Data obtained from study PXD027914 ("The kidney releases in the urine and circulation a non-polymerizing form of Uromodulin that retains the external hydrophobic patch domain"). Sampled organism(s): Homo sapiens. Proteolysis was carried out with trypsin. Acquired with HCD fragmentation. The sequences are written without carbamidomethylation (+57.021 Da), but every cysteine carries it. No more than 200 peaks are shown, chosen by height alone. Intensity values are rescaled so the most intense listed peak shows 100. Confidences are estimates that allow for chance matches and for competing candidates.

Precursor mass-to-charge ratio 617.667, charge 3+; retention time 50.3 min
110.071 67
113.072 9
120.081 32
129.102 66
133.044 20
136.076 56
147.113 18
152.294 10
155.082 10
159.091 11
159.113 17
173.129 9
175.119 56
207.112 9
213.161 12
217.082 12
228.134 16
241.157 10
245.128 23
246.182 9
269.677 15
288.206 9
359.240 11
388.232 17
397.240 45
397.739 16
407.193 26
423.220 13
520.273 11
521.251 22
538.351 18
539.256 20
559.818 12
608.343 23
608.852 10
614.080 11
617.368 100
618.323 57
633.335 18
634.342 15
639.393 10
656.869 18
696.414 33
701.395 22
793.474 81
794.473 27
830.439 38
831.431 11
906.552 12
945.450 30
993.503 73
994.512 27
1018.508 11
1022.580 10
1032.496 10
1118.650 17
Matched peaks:
y(1) +R 175.119
y(2) +I 288.206
y(4) +HL 538.351
y(4)^2 269.677
y(5) +T 639.393
y(6) +G 696.414
y(7) +P 793.474
y(7)^2 397.240
y(8) +L 906.552
y(10) +PD 1118.650
y(10)^2 559.818
y(11)^2 +P 608.343
y(12)^2 +P 656.869
b(5) 539.256
b(9) 945.450
y(7)-H2O^2 388.232
b(5)-H2O 521.251
b(8)-NH3^2 407.193
b(16)-NH3^2 830.439
int PG 155.082
int PPPDL 520.273
imm. H 110.071
y(7)^2 M+1 397.739
y(7) M+1 794.473
Peptide call: NSLSHPPPDLPGTHLIR
P(correct): 0.98
Modifications: none; Molecular formula: C82H131N25O24; Calculated monoisotopic mass: 1849.9799 Da; Cleavages seen: 10 of 16; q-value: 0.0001; Taxon: Homo sapiens; Order not shown by the fragments: N1-H5, P8-D9, H14-L15